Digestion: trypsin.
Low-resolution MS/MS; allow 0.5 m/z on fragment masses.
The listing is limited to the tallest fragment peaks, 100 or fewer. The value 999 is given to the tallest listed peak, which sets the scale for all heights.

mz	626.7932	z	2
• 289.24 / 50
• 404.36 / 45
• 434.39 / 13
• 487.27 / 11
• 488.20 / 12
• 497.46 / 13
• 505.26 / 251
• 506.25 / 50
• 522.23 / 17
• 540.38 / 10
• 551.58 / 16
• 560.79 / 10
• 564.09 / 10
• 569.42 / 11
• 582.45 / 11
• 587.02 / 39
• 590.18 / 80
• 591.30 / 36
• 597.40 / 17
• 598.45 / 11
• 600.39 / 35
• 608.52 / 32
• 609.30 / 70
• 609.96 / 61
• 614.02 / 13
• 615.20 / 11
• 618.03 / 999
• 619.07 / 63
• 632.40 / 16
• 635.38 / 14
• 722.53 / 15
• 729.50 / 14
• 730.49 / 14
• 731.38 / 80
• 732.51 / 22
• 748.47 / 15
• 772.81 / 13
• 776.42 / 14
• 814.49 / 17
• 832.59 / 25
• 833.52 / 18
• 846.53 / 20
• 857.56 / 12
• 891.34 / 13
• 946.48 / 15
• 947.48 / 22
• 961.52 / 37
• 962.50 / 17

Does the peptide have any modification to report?
No, none.

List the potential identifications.
QYDDLLTDNR (confident, 99%)

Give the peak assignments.
* 289.24 = y2
* 404.36 = y3
* 505.26 = y4
* 961.52 = y8
* 600.39 = y5-H2O
* 947.48 = b8-NH3
* 731.38 = y6 or b6-NH3
* 618.03 = p-H2O++
* 506.25 = y4 M+1
* 962.50 = y8 M+1

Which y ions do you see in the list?
y2, y3, y4 and y8.

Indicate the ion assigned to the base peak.
The peak at m/z 618.03 is assigned to p-H2O++, which represents the whole peptide after loss of water.